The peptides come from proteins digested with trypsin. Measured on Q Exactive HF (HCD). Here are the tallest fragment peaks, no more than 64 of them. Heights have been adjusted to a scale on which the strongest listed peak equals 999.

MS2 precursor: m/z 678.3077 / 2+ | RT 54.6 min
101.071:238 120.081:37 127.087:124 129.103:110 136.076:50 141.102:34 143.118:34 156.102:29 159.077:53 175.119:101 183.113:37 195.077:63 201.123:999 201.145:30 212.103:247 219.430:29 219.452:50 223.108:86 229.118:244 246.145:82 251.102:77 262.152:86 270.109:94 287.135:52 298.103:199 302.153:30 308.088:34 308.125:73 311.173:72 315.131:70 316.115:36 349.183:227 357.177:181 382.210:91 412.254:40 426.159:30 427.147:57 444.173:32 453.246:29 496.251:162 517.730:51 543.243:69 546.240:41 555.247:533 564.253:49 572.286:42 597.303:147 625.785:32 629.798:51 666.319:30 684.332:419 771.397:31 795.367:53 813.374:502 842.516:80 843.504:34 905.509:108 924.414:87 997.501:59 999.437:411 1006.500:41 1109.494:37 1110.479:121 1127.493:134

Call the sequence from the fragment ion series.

Neutral mass 1354.601 Da (precursor m/z 678.3077, 2+).

The y ions, taken from the C-terminus, build up from water plus a proton (19.018):
y1 175.119: +156.101 = R
y2 262.152: +87.033 = S
y3 349.183: +87.031 = S
y4 496.251: +147.068 = F
y5 597.303: +101.052 = T
y6 684.332: +87.029 = S
y7 813.374: +129.042 = E
y8 999.437: +186.063 = E(+57.02)
y9 1127.493: +128.056 = Q
Difference between MH+ and the last y ion: 228.12 = a gap that fits D + L/I, or E + V (order open)

Here is the b series, read from the N-terminus and starting from a proton (1.007):
b2 229.118: +228.111 = a gap that fits D + L/I, or E + V, or M + P (order open)
b3 357.177: +128.059 = Q
b4 543.243: +186.066 = E(+57.02)

Partial sequence: (228.111 Da)QE[+57.0215]ESTFSSR.

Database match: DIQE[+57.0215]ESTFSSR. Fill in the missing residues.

228.111: DI, 228.111 by calculation
Total: 1354.600 Da calculated, 1354.601 Da from the precursor.

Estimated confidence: 90%
Peak annotations: 101.07: Q immonium; 120.08: F immonium; 175.12: y1; 201.12: a2; 229.12: b2; 262.15: y2; 287.14: QE[+57.0215]-CO internal; 298.10: E[+57.0215]E-H2O internal; 315.13: QE[+57.0215] internal; 316.12: E[+57.0215]E internal; 349.18: y3; 357.18: b3; 426.16: QE[+57.0215]E-H2O internal; 444.17: QE[+57.0215]E internal; 496.25: y4; 543.24: b4; 555.25: y9-H2O^2+; 564.25: y9^2+; 597.30: y5; 666.32: y6-H2O; 684.33: y6; 795.37: y7-H2O; 813.37: y7; 999.44: y8; 1109.49: y9-H2O; 1110.48: y9-NH3; 1127.49: y9